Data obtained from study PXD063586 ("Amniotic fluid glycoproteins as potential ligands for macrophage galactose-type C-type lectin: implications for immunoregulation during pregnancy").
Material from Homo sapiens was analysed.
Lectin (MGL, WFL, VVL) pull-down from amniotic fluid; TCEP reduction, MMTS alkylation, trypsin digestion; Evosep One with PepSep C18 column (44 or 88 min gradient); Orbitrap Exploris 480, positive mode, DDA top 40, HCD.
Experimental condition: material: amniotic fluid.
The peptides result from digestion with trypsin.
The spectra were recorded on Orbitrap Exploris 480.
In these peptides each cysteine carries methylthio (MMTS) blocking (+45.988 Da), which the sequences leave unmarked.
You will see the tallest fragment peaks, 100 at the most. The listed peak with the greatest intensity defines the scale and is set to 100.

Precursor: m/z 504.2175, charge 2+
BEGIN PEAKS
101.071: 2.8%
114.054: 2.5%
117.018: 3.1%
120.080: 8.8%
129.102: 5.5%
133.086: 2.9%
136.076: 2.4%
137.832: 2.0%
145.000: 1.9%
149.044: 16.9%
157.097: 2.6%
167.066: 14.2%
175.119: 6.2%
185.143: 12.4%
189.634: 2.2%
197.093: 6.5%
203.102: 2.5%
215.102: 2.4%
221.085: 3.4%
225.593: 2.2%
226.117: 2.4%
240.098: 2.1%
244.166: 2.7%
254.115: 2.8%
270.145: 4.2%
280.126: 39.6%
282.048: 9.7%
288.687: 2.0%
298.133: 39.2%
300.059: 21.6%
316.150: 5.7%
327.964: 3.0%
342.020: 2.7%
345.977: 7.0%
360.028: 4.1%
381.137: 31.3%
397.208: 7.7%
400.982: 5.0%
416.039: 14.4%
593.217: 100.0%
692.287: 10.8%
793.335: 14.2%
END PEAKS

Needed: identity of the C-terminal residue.
That is arginine (R).

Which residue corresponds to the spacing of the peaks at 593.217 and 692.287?
The distance between the peaks is 99.070, which fits the residue mass of valine (V), 99.068.

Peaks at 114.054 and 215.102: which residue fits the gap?
Here the gap is 101.048, a match for threonine (T) with its residue mass of 101.048.

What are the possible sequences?
1) [+42.0106]-ATTVPDGCR: 0.99

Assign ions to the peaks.
114.05 is b(1) | 175.12 is y(1) | 197.09 is b(2)-H2O | 203.10 is internal-TT | 215.10 is b(2) | 316.15 is b(3) | 381.14 is y(3) | 397.21 is b(4)-H2O | 593.22 is y(5) | 692.29 is y(6) | 793.34 is y(7)

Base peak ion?
m/z 593.217, ion y(5), the last 5 residues (PDGCR), charge 1+.

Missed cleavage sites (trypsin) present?
No site was missed.